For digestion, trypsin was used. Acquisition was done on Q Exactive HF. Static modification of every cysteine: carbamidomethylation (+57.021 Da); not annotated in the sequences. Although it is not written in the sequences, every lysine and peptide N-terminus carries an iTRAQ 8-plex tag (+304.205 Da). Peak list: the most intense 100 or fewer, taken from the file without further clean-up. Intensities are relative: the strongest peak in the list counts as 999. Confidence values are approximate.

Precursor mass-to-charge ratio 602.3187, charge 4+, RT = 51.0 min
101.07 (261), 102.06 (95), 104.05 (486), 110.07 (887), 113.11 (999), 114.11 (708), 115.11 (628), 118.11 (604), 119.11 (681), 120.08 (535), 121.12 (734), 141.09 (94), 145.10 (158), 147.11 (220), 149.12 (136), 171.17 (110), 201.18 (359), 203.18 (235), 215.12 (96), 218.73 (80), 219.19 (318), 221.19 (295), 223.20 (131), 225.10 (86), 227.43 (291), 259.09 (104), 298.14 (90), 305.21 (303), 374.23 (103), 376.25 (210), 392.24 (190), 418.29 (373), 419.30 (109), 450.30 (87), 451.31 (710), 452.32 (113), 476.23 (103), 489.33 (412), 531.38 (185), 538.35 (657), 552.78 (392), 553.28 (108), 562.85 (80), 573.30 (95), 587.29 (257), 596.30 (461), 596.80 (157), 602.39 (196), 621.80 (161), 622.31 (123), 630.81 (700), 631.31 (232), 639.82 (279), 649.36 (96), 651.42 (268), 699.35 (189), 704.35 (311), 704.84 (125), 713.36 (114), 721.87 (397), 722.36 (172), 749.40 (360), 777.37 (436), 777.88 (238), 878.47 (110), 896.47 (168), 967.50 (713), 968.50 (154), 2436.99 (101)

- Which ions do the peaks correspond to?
  * 451.31 = y1 +K
* 538.35 = y2 +S
* 651.42 = y3 +L
* 392.24 = b1 +S
* 749.40 = b4 +IED
* 896.47 = b5 +F
* 967.50 = b6 +A
* 552.78 = b7²⁺ +H
* 596.30 = b8²⁺ +S
* 639.82 = b9²⁺ +S
* 777.37 = b11²⁺ +FQ
* 878.47 = b5-H2O
* 587.29 = b8-H2O²⁺
* 630.81 = b9-H2O²⁺
* 704.35 = b10-H2O²⁺
* 225.10 = internal HS
* 101.07 = imm(Q)
* 102.06 = imm(E)
* 104.05 = imm(M)
* 110.07 = imm(H)
* 305.21 = tag ion
* 113.11 = reporter ion
* 114.11 = reporter ion
* 115.11 = reporter ion
* 118.11 = reporter ion
* 119.11 = reporter ion
* 121.12 = reporter ion
* 553.28 = b7²⁺+i
* 596.80 = b8²⁺+i
* 631.31 = b9-H2O²⁺+i
* 704.84 = b10-H2O²⁺+i
* 777.88 = b11²⁺+i
* 968.50 = b6+i

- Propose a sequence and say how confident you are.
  {"SIEDFAHSSFQMALSK": "99%"}